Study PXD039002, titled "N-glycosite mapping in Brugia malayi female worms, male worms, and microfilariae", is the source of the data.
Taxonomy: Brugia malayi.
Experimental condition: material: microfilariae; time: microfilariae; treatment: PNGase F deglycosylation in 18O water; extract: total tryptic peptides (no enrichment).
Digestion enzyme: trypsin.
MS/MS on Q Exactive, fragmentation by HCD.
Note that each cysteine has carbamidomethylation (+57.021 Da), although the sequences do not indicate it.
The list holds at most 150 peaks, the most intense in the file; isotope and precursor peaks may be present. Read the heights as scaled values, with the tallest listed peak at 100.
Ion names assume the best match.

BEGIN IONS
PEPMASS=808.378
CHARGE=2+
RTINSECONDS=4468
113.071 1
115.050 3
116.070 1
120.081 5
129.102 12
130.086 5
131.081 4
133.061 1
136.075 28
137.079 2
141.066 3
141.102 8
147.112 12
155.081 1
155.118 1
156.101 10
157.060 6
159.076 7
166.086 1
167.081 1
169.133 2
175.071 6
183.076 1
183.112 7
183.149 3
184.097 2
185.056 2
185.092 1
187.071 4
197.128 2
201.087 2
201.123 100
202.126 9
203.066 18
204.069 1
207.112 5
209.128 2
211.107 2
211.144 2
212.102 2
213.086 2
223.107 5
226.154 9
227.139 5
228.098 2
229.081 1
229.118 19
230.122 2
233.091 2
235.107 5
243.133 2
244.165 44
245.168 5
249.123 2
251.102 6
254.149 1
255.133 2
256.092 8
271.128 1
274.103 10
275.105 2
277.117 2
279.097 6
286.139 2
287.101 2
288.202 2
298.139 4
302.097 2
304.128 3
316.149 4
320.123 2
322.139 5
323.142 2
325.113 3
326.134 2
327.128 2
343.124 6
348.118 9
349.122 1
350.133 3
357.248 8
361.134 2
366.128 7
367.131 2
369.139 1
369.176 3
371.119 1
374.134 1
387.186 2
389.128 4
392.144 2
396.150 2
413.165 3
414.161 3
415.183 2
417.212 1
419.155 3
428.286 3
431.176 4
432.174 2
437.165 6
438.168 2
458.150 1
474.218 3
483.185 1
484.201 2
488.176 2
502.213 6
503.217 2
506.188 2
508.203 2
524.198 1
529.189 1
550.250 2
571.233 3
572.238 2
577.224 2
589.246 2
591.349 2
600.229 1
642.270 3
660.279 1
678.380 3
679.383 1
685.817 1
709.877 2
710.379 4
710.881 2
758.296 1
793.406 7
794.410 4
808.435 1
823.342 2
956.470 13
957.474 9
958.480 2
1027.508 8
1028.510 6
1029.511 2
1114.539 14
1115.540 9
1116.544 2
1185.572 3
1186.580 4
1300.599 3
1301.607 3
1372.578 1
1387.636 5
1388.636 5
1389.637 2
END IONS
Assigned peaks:
ion	m/z
y1 +K	147.112
y2 +P	244.165
y3 +L	357.248
y4 +A	428.286
y5 +Y	591.349
y6 +S	678.380
y7 +D	793.406
y8 +Y	956.470
y9 +A	1027.508
y10 +S	1114.539
y11 +A	1185.572
y12 +D	1300.599
y13 +S	1387.636
b2 +DI	229.118
b3 +S	316.149
b4 +D	431.176
b5 +A	502.213
b6 +S	589.246
b7 +A	660.279
b8 +Y	823.342
b13	1372.578
y1-H2O	129.102
y1-NH3	130.086
y2-H2O	226.154
y2-NH3	227.139
b2-H2O	211.107
b3-H2O	298.139
b4-H2O	413.165
b5-H2O	484.201
b6-H2O	571.233
b7-H2O	642.270
a2	201.123
a5	474.218
AS-CO internal	131.081
AS-H2O internal	141.066
AS internal	159.076
SD-CO internal	175.071
LP-CO internal	183.149
SD-H2O internal	185.056
DA internal	187.071
SD internal	203.066
AY-CO internal	207.112
LP internal	211.144
SY-CO internal	223.107
SY-H2O internal	233.091
AY internal	235.107
SY internal	251.102
SDA-H2O internal	256.092
SDA internal	274.103
YD internal	279.097
SAY-H2O internal	304.128
SAY internal	322.139
YDS-H2O internal	348.118
AYD internal	350.133
SDAS internal	361.134
YDS internal	366.128
ISDA internal	387.186
SAYD internal	437.165
YDSY internal	529.189
imm. Y	136.075
imm. Y M+1	137.079
a2 M+1	202.126
SD internal M+1	204.069
b2 M+1	230.122
y2 M+1	245.168
SDA internal M+1	275.105
SAY internal M+1	323.142
YDS-H2O internal M+1	349.122
YDS internal M+1	367.131
SAYD internal M+1	438.168
b5 M+1	503.217
b6-H2O M+1	572.238
y6 M+1	679.383
y7 M+1	794.410
y8 M+1	957.474
y8 M+2	958.480
y9 M+1	1028.510
y9 M+2	1029.511
y10 M+1	1115.540
y10 M+2	1116.544
y11 M+1	1186.580
y12 M+1	1301.607
y13 M+1	1388.636
y13 M+2	1389.637
Top candidate: DISDASAYDSYALPK, probability 0.99
Formula: C71H106N16O27 | Theoretical neutral mass: 1614.7413 Da | Matched intensity: 79% | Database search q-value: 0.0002 | Observed mass: 1614.741 Da | Order taken from the database: D1-I2